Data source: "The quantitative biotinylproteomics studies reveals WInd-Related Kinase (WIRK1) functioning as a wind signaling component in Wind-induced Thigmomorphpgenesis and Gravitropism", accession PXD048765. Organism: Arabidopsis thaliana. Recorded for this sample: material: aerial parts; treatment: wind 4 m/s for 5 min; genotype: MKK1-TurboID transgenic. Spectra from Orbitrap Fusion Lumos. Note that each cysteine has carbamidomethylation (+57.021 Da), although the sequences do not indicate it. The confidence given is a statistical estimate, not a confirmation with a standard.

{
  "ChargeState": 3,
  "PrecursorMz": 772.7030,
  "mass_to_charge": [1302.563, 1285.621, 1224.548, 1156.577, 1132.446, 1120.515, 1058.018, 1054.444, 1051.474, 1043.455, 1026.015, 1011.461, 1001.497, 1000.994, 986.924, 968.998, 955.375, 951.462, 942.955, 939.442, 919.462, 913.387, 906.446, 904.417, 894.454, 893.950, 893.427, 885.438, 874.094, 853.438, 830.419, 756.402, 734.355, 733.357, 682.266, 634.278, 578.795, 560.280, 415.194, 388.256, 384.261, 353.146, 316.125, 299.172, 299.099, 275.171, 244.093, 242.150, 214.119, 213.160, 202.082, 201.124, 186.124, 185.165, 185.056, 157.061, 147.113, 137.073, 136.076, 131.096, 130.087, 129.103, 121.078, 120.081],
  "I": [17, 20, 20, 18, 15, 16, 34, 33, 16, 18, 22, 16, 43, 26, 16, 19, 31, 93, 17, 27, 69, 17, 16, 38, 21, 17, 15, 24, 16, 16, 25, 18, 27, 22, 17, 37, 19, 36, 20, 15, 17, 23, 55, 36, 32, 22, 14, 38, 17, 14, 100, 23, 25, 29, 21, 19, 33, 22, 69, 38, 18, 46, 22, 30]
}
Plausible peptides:
* SNNVDQM[Oxidation]LLEHQLM[Oxidation]NELQK, very strong, 99%
PTMs: oxidation on M7 and oxidation on M14
Calculated monoisotopic mass: 2315.0886 Da
Cleavages seen: 10 of 18
Neutral mass: 2315.087 Da
Order not shown by the fragments: S1-N2, Q6-M7, H11-E16
Assigned peaks: 202.082 b2; 951.462 y15++; 919.462 y15-CH4SO++; 316.125 b3; 129.103 y1-H2O; 1001.497 y16++ M+1; 1058.018 y17++; 147.113 y1; 299.099 b3-NH3; 1000.994 y16++; 885.438 y14-NH3++; 1026.015 y17-CH4SO++; 275.171 y2; 894.454 y14++ M+1; 185.056 b2-NH3; 1285.621 y10; 415.194 b4; 968.998 y16-CH4SO++; 578.795 y9++; 756.402 y12++; 1156.577 y9; 130.087 y1-NH3; 893.950 y14++; 942.955 y15-NH3++; 388.256 y3